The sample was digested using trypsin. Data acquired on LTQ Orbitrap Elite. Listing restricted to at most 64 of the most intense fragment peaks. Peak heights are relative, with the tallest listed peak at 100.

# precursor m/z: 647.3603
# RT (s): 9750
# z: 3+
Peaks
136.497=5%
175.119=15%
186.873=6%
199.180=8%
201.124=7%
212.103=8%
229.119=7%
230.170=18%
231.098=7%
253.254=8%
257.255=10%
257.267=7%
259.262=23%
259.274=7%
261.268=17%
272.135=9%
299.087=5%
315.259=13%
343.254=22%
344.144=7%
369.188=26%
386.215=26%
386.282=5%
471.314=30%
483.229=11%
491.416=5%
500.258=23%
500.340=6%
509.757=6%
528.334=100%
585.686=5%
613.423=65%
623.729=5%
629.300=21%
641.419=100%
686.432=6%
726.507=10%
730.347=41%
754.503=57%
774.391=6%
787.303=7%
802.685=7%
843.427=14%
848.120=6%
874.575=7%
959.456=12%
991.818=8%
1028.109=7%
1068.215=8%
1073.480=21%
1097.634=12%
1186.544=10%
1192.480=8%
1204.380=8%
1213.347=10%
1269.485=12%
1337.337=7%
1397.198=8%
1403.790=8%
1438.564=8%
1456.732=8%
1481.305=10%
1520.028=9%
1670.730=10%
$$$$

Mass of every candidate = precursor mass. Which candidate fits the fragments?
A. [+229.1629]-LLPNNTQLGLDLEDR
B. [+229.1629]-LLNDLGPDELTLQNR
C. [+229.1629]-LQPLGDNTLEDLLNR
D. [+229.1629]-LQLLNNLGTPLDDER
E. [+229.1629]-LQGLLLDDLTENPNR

E
Matched b and y ions stand at 2 for A, 2 for B, 3 for C, 3 for D and 13 for E.

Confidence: confident
Fragment ions:
175.119: y1 +R
386.215: y3 +PN
500.258: y4 +N
629.300: y5 +E
730.347: y6 +T
843.427: y7 +L
1073.480: y9 +DD
343.254: b1 +[+229.1629]-L
471.314: b2 +Q
528.334: b3 +G
641.419: b4 +L
754.503: b5 +L
1097.634: b8 +LDD
272.135: y2-NH3
369.188: y3-NH3
483.229: y4-NH3
315.259: a1
500.340: a3
613.423: a4
726.507: a5
201.124: int LD-CO
212.103: int NP
229.119: int LD
231.098: int TE
344.144: int LDD
230.170: intact tag